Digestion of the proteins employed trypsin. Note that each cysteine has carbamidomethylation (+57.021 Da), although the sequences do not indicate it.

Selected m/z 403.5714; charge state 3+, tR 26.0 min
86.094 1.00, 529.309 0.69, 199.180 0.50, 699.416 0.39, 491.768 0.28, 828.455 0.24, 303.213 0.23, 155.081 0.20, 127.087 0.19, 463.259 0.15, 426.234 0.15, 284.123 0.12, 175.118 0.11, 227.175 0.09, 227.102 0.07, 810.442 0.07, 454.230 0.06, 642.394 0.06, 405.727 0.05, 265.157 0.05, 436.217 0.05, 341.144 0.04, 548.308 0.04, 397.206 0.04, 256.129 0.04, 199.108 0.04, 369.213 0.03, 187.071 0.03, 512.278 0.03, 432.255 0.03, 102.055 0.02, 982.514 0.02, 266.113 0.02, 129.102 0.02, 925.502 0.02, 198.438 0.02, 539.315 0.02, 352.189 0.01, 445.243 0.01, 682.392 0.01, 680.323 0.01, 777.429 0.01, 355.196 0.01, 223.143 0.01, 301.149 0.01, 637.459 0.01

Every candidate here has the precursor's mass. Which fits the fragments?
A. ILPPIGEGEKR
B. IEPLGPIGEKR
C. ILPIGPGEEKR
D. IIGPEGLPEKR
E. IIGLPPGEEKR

Selected: D, IIGPEGLPEKR. Series b and y, matched ions: 7 for A, 5 for B, 7 for C, 14 for D and 9 for E.

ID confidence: 0.99
What each peak is:
ion	m/z
imm(L/I)	86.094
y4	529.309
a2	199.180
y6	699.416
y9^2	491.768
y7	828.455
y2	303.213
int. GP	155.081
int. GP-28	127.087
y8^2	463.259
int. GPE	284.123
y1	175.118
b2	227.175
int. PE	227.102
y7-18	810.442
y5	642.394
y7-18^2	405.727
y4^2	265.157
int. GPEG	341.144
y10^2	548.308
int. IGPE	397.206
int. PE-28	199.108
int. EG	187.071
y4-17	512.278
y3	432.255
imm(E)	102.055
y9	982.514
int. GPE-18	266.113
y8	925.502
y10-18^2	539.315
y6-17	682.392
int. PEK	355.196